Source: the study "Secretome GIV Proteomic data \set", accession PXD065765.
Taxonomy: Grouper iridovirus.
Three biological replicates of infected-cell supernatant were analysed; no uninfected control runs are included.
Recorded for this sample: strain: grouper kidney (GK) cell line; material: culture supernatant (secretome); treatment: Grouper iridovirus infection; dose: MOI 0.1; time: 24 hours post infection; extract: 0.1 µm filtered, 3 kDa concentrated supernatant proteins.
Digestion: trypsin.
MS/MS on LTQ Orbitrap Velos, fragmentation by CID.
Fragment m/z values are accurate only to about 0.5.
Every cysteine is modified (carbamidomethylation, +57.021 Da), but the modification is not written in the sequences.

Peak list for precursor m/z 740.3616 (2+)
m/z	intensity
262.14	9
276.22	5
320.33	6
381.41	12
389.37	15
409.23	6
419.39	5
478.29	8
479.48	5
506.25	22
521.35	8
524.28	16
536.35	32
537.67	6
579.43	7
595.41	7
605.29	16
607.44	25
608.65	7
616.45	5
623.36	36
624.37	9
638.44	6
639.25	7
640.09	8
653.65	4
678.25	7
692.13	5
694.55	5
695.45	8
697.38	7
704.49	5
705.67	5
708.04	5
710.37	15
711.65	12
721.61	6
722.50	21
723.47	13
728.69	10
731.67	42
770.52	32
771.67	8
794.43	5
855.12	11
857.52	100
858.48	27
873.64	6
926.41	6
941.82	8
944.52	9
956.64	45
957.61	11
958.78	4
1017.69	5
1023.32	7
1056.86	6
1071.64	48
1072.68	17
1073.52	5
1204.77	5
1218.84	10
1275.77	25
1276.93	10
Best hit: GFGFDVSYAFLEK
Confidence in the match: near certain, 99%
Other possibilities: none in contention
Elemental formula: C72H98N14O20
Error: +0.3 ppm
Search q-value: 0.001
Protein match: Inter-alpha-trypsin inhibitor heavy chain H4 (ITIH4, Q3T052)
Location: 417-429
Specificity: one end was not made by the enzyme
Stretches of unproven order: G1-F2, E12-K13
Peaks accounted for: y2 at 276.22, y3 at 389.37, y4 at 536.35, y5 at 607.44, y6 at 770.52, y7 at 857.52, y8 at 956.64, y9 at 1071.64, y10 at 1218.84, y11 at 1275.77, y11^2 at 638.44, b3 at 262.14, b4 at 409.23, b5 at 524.28, b6 at 623.36, b7 at 710.37, b9 at 944.52, b11 at 1204.77, b5-18 at 506.25, b6-18 at 605.29, b9-18 at 926.41, a4 at 381.41, a6 at 595.41, p-18^2 at 731.67, b6 isotope at 624.37, y6 isotope at 771.67, y7 isotope at 858.48, y8 isotope at 957.61, y9 isotope at 1072.68, y11 isotope at 1276.93